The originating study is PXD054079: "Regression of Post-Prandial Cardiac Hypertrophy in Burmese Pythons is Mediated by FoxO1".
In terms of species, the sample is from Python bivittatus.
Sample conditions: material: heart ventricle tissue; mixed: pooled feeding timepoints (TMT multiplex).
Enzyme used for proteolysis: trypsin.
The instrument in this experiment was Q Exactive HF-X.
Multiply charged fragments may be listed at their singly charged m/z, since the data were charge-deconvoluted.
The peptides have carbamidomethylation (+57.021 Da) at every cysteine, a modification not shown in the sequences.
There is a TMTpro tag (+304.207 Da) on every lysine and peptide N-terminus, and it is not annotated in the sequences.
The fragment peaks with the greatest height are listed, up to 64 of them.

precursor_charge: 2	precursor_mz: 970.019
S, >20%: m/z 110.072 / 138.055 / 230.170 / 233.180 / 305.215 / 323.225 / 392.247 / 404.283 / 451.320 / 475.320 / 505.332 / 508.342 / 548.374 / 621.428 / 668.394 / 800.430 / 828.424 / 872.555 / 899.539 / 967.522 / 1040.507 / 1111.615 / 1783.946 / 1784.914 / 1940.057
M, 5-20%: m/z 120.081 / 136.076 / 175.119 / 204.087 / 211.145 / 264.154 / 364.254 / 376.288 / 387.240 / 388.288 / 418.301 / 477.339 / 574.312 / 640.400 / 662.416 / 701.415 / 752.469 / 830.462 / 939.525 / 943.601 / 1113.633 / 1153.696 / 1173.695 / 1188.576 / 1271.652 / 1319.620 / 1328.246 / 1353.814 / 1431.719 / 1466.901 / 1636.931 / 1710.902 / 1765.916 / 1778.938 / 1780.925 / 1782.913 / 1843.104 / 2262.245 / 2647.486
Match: SLYCPDFMIGK
Confidence: 99%
Also possible: none in contention
Explained intensity: 41%
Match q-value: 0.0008
From protein: Cytochrome b-c1 complex subunit 2, mitochondrial (LOC103062051, A0A9F5IWR1)
Species: Python bivittatus
Neutral mass: 1938.023 Da
Peptide ends: one end was not made by the enzyme
Residues whose order the peaks leave open: P5-D6
Marked peaks: y1 at 451.320 | y2 at 508.342 | y3 at 621.428 | y4 at 752.469 | y5 at 899.539 | y7 at 1111.615 | y8 at 1271.652 | b1 at 392.247 | b2 at 505.332 | b3 at 668.394 | b4 at 828.424 | b6 at 1040.507 | a1 at 364.254 | a2 at 477.339 | a3 at 640.400 | a4 at 800.430 | immonium F at 120.081 | immonium Y at 136.076 | tag ion at 305.215